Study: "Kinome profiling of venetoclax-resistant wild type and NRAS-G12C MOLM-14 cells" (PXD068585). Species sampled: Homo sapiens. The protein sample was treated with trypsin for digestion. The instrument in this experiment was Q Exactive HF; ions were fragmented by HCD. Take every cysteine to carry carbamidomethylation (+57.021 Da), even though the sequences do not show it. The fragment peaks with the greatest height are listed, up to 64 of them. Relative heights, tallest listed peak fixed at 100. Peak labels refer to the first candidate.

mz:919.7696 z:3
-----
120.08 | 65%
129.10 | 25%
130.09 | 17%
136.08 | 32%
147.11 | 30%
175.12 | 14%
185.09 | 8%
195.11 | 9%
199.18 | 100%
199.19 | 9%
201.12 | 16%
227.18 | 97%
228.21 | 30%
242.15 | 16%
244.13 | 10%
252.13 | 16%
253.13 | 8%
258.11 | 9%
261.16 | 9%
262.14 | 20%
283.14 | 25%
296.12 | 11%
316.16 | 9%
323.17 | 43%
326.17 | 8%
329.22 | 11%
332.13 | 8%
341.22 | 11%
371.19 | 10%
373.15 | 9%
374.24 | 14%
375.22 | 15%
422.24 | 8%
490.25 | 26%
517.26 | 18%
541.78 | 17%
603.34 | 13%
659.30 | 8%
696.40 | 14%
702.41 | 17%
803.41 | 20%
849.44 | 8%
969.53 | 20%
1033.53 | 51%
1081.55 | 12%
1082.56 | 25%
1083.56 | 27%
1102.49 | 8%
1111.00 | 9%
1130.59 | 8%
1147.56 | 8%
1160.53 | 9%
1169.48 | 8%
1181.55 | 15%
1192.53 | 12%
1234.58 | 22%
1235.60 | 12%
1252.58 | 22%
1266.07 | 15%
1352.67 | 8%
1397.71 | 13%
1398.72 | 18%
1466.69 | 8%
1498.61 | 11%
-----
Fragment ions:
120.08: Imm-F
129.10: y1-H2O
130.09: y1-NH3
136.08: Imm-Y
147.11: y1
185.09: PS internal
199.18: a2
227.18: b2
244.13: y2-H2O
258.11: EQ internal
261.16: LF internal
262.14: y2
332.13: PSM[+15.9949] internal
374.24: b3
375.22: y3
490.25: y4
517.26: y9++
603.34: y5
659.30: PSM[+15.9949]VLD internal
702.41: y6
849.44: y7
969.53: y9-CH4SO
1033.53: y9
1102.49: y19-NH3++
1111.00: y19++
1147.56: y10
1160.53: y20-CH4SO++
1192.53: y20++
1234.58: y11
1266.07: y21++
Best candidate: ILFYNDEQDKEQSNPSM[+15.9949]VLDIDK
ID confidence: 99%
Monoisotopic mass: 2756.2851 Da
Precursor error: +0.7 ppm
Intensity explained: 58%
Bond coverage: 13 of 22
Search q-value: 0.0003
Source protein: Rho-associated protein kinase 1 (ROCK1, Q13464)
Species: Homo sapiens
Observed mass: 2756.287 Da
Stretches of unproven order: N5-Q12, P15-S16